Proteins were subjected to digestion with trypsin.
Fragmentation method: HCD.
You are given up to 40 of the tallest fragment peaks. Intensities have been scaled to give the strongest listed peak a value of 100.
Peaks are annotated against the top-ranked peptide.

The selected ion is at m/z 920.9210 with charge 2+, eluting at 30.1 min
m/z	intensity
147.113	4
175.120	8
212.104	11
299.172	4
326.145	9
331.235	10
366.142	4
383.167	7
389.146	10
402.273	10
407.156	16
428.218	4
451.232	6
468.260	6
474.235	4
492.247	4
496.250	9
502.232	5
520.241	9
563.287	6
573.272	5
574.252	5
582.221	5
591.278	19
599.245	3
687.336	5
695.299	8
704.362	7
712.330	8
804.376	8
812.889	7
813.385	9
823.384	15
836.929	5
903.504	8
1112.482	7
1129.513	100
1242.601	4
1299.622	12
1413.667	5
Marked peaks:
y1	175.120
internal PN	212.104
internal PNN	326.145
internal PNNG	383.167
internal PNNGL	496.250
b6-NH3	582.221
b6	599.245
b7-NH3	695.299
b7	712.330
y6	804.376
y14++	812.889
y14++ M+1	813.385
y9-NH3	1112.482
y9	1129.513
y10	1242.601
y11	1299.622
y12	1413.667
Best match: TDPNNGLPNNEEELER (90%)
Monoisotopic mass: 1839.8235 Da
Error: +2.1 ppm
Matched intensity: 56%
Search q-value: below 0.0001
Order not fixed by the main ion series: T1-D2, P3-N4, P8-N10, E11-E15